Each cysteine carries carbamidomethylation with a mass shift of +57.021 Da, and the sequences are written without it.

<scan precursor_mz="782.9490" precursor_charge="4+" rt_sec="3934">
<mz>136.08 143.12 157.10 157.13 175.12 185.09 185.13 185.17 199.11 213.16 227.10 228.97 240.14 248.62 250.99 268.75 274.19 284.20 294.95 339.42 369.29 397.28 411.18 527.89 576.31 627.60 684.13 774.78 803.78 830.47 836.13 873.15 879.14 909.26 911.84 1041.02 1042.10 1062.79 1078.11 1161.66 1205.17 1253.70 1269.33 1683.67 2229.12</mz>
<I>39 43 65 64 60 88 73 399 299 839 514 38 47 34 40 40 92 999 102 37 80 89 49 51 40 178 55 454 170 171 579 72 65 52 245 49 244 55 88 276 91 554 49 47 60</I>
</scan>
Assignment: VLALPEPSPAAPTLRSELELTLGKLEQ[+0.9840]VR
How sure: 0.85
PTMs: deamidation on Q27 | Elemental formula: C140H238N36O44 | Theoretical neutral mass: 3127.7493 Da | Error: +5.6 ppm | Explained intensity: 82% | Backbone bonds with an ion: 11 of 28 | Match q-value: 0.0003 | Protein match: Plectin (PLEC, Q15149) | Neutral mass: 3127.767 Da
Peak annotations: {"internal-PS-CO": 157.10, "internal-LA-CO": 157.13, "y1": 175.12, "internal-PS": 185.09, "internal-LA": 185.13, "a2": 185.17, "internal-PT": 199.11, "b2": 213.16, "internal-PE": 227.10, "internal-PAA": 240.14, "y2": 274.19, "b3": 284.20, "a4": 369.29, "b4": 397.28, "internal-PEPS": 411.18, "y21+++": 774.78, "y22+++": 803.78, "y7": 830.47, "y23+++": 836.13, "y24+++": 879.14, "y18++": 1042.10, "y21++": 1161.66, "y22++": 1205.17, "y23++": 1253.70}

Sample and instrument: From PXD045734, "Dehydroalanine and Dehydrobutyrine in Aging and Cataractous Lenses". Organism: Homo sapiens. Conditions of this sample: material: lens fiber cells; extract: urea-insoluble fraction; lens region: cortex. The digest was prepared with trypsin. Run on Q Exactive, fragmented with HCD.